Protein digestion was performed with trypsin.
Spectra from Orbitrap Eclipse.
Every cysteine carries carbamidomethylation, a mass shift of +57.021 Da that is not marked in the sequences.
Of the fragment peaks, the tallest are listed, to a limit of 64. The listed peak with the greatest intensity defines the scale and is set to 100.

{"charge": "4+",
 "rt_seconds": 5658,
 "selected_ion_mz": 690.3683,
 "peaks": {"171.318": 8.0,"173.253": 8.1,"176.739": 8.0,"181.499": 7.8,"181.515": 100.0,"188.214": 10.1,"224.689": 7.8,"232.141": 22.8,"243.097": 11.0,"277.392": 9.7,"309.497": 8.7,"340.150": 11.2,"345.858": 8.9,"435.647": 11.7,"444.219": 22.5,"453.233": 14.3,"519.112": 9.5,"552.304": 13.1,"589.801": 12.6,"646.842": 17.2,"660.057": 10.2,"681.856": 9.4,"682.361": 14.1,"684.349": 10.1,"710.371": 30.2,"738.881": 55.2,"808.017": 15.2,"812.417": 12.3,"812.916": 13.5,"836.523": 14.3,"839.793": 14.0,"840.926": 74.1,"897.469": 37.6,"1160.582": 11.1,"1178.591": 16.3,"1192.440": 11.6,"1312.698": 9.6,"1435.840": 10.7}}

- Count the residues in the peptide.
  Its length is 27 residues.

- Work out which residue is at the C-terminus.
  Arginine (R)

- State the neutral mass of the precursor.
  Taking the proton mass 1.00728 off the m/z and then multiplying by 4 gives 2757.444 Da.

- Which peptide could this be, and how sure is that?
  [Acetyl]-AEPLVLNSVIGFGGAIENGLIAHPDGR
Estimated probability: 0.99

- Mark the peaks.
  232.14 y2, 444.22 y4, 1178.59 y11, 589.80 y11 2+, 681.86 y13 2+, 710.37 y14 2+, 738.88 y15 2+, 812.42 y16 2+, 840.93 y17 2+, 897.47 y18 2+, 243.10 b2, 340.15 b3, 453.23 b4, 552.30 b5, 1160.58 y11-H2O, 682.36 y13 2+ 13C, 812.92 y16 2+ 13C

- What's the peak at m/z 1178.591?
  The identity of the m/z 1178.591 peak is y11: the last 11 residues (ENGLIAHPDGR), charge 1+.

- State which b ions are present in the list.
  b2, b3, b4 and b5.

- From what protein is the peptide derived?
  Cilia- and flagella-associated protein 52 (CFAP52, A8ILK1), residues 2 to 28; number of other genes with the same peptide: 1.